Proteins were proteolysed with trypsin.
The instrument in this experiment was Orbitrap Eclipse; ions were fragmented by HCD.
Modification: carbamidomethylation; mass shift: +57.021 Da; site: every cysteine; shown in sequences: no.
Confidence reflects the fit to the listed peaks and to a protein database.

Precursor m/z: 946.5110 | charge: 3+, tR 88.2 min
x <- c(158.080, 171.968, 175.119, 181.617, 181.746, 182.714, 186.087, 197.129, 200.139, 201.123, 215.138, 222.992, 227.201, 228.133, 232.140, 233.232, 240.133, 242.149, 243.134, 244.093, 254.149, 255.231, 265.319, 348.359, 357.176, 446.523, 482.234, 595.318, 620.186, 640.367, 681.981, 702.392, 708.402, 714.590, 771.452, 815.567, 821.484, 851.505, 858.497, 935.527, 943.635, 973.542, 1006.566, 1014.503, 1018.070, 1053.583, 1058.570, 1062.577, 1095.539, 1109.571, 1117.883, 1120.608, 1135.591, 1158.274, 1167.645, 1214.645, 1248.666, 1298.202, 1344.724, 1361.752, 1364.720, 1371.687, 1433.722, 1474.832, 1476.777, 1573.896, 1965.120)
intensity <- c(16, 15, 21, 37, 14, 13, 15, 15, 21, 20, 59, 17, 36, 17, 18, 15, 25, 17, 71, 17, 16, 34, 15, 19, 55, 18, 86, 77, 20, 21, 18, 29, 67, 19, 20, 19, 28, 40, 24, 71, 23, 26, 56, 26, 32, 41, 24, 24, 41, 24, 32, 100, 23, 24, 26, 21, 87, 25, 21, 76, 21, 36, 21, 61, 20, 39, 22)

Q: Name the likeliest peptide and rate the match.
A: IENFDLAFGEKVLLQNANLLLSYGR
Estimated confidence: high, 99%
Other candidates: none

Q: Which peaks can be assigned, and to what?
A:
ion	m/z
y1	175.119
int NA	186.087
int NL-CO	200.139
int LS	201.123
a2	215.138
int NL	228.133
y2	232.140
int LQ	242.149
b2	243.134
int EN	244.093
b3	357.176
y4	482.234
y5	595.318
y6	708.402
y7	821.484
y15²⁺	851.505
y8	935.527
y9	1006.566
y18²⁺	1018.070
y19²⁺	1053.583
y10	1120.608
y21²⁺	1167.645
y11	1248.666
y23²⁺	1298.202
y12-NH3	1344.724
y12	1361.752
y13	1474.832
b13	1476.777
y14	1573.896

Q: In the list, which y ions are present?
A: y1, y2, y4, y5, y6, y7, y8, y9, y10, y11, y12, y13, y14, y15, y18, y19, y21 and y23.

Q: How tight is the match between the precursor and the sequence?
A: By calculation the m/z is 946.5114, which means an error of -0.4 ppm.

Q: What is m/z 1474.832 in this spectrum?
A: The peak at m/z 1474.832 is y13: the last 13 residues (LLQNANLLLSYGR), charge 1+.